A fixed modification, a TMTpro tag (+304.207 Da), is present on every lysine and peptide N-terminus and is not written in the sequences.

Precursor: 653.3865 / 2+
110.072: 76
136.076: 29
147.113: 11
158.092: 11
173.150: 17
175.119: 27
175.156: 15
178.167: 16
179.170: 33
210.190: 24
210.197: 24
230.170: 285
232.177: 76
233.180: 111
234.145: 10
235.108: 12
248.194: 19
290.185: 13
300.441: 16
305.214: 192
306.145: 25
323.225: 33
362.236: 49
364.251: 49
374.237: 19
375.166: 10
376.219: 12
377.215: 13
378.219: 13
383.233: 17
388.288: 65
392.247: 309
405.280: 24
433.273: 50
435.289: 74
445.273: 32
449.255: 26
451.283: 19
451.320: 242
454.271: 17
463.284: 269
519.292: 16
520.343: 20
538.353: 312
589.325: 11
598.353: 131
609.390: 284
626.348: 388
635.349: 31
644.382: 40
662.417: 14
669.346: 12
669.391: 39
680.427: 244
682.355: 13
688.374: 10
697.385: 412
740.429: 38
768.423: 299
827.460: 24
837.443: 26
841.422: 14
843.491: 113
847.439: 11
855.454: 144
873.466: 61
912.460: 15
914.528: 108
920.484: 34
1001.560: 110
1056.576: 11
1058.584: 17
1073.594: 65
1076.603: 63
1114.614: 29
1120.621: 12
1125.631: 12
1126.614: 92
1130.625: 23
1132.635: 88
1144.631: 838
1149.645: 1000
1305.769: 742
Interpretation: SAYAASK (0.99)
Calculated mass: 1304.7585 Da
Error: -0.1 ppm
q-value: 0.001
Observed mass: 1304.758 Da
Fragment annotation:
136.076 Imm-Y
235.108 AY internal
305.214 tag ion
306.145 AYA internal
364.251 a1
392.247 b1
435.289 a2
445.273 b2-H2O
449.255 y6-NH3²⁺
451.320 y1
463.284 b2
520.343 y2-H2O
538.353 y2
598.353 a3
609.390 y3
626.348 b3
644.382 p-H2O²⁺
662.417 y4-H2O
669.391 a4
680.427 y4
697.385 b4
740.429 a5
768.423 b5
827.460 a6
837.443 b6-H2O
843.491 y5
855.454 b6
914.528 y6
1305.769 p

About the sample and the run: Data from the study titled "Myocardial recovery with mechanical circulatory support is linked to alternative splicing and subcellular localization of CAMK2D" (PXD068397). Sample: Homo sapiens. Protease: trypsin. The instrument used was Q Exactive HF-X. Note that fragments of known charge are reported as if singly charged.